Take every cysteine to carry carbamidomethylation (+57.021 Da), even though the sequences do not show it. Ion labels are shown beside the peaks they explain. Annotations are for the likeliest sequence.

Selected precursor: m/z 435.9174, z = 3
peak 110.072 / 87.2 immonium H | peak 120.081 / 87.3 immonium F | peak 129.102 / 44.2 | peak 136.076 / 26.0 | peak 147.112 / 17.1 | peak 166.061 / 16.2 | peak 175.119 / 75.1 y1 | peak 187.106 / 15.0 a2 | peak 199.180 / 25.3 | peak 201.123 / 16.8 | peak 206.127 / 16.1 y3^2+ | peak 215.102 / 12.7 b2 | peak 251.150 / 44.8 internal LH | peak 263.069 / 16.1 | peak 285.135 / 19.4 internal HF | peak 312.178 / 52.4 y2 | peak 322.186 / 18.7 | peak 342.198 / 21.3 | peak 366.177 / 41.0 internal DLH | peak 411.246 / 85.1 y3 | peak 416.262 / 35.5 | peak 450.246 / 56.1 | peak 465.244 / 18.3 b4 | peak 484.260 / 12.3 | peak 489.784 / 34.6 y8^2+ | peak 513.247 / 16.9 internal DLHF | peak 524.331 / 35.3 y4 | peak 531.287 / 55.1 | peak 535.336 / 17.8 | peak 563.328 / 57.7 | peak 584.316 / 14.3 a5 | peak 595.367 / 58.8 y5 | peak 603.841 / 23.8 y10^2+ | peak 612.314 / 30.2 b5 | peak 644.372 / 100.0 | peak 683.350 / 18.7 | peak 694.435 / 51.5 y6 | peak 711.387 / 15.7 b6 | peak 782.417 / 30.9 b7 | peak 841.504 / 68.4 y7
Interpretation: VDLHFVAIVHR (confidence 0.99)
Modified residues: none | Molecular formula: C61H96N18O14 | Theoretical neutral mass: 1304.7353 Da | Precursor mass error: -3.8 ppm | Bond coverage: 10 of 10 | From protein: Ubiquitin carboxyl-terminal hydrolase (pdam_00008687, A0A3M6TFU9) | Neutral mass: 1304.730 Da

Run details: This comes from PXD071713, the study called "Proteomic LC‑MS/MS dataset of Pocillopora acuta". The specimen is from Pocillopora acuta. Conditions of this sample: material: whole larvae (pool of 10); time: planula larva. The peptides result from digestion with trypsin. Precursors were fragmented using HCD; instrument: Q Exactive HF.